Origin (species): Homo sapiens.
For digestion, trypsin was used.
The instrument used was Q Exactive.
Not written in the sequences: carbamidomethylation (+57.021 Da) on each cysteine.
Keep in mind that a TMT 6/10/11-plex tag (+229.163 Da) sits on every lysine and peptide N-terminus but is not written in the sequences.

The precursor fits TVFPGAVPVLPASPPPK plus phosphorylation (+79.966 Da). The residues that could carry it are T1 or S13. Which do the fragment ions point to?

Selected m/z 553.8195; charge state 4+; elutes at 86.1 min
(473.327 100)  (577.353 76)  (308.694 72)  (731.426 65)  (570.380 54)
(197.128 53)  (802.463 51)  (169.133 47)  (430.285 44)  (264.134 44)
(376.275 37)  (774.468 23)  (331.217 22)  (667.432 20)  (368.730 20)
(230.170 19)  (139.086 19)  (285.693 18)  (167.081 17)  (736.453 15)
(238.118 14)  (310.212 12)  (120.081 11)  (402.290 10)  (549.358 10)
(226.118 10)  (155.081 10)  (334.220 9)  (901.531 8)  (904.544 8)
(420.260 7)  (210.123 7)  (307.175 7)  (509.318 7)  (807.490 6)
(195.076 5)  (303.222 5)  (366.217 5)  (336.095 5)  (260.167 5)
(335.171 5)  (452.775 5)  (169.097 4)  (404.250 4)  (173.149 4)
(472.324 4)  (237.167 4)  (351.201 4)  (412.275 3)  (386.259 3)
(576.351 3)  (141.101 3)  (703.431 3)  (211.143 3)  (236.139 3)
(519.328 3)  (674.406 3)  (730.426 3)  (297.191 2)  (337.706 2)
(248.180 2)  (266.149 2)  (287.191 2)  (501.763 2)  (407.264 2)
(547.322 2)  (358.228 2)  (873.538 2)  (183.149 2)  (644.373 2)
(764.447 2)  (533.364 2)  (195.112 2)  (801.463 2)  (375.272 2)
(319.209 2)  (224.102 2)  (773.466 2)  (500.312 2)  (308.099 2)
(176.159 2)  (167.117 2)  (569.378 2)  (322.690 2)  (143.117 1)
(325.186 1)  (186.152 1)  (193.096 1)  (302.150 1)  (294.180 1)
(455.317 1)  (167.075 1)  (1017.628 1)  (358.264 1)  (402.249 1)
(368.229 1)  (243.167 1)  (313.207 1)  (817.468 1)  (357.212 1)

The modified site is S13, giving TVFPGAVPVLPAS(+79.97)PPPK. A modification at S13 accounts for b3 at 577.353, b5 at 731.426 and b6 at 802.463, whereas one at T1 does not.

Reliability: 0.99
Interpreted peaks: 376.275: y1; 473.327: y2; 237.167: y2++; 570.380: y3; 285.693: y3++; 667.432: y4; 334.220: y4++; 501.763: y7++; 331.217: b1; 430.285: b2; 577.353: b3; 674.406: b4; 731.426: b5; 802.463: b6; 901.531: b7; 358.264: y1-H2O; 455.317: y2-H2O; 736.453: y5-H3PO4; 368.730: y5-H3PO4++; 807.490: y6-H3PO4; 404.250: y6-H3PO4++; 904.544: y7-H3PO4; 452.775: y7-H3PO4++; 1017.628: y8-H3PO4; 509.318: y8-H3PO4++; 412.275: b2-H2O; 303.222: a1; 402.290: a2; 549.358: a3; 703.431: a5; 774.468: a6; 873.538: a7; 141.101: internal PA-CO; 155.081: internal PG; 167.117: internal PP-CO; 169.097: internal PA; 169.133: internal VP-CO; 183.149: internal LP-CO; 195.112: internal PP; 197.128: internal VP; 211.143: internal LP; 226.118: internal PGA; 302.150: internal FPG; 310.212: internal PVL; 325.186: internal PGAV; 336.095: internal PAS(+79.97); 407.264: internal PVLP; 120.081: immonium F; 230.170: tag ion